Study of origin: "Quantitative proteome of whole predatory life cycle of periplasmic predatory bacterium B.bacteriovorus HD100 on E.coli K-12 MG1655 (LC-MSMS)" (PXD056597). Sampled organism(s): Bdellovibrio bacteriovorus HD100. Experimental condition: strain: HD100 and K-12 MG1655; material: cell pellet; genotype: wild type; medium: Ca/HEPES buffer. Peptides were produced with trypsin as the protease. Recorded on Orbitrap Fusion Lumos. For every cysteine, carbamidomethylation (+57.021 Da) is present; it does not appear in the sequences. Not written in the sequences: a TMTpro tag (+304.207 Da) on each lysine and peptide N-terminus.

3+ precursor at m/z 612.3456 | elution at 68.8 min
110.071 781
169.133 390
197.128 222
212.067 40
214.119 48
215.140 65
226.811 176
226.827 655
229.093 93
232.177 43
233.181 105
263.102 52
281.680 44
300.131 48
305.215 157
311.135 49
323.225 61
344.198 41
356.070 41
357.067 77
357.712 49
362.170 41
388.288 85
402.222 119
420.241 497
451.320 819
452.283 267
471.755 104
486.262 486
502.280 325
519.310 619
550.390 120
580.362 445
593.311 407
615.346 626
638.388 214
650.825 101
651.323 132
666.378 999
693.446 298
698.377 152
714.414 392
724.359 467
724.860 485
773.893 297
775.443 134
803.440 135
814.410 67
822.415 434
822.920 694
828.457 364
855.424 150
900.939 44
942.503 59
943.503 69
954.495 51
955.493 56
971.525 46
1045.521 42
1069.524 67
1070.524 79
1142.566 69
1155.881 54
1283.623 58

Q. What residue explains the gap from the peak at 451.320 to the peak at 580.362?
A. The spacing of 129.042 matches glutamate (E), whose residue mass is 129.043.

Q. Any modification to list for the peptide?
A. No, none.

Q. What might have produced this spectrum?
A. FYVNNAELEK
Reliability: very high
Could also be: none in contention

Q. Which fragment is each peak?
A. 451.320 [y1] | 580.362 [y2] | 693.446 [y3] | 452.283 [b1] | 615.346 [b2] | 714.414 [b3] | 828.457 [b4] | 942.503 [b5] | 281.680 [y2-H2O 2+] | 300.131 [NNA internal] | 305.215 [cleaved tag] | 943.503 [b5 M+1]

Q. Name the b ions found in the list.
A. b1, b2, b3, b4 and b5.

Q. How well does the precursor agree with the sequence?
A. With a calculated m/z of 612.3447, the error comes to +1.5 ppm.

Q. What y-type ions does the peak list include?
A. y1, y2 and y3.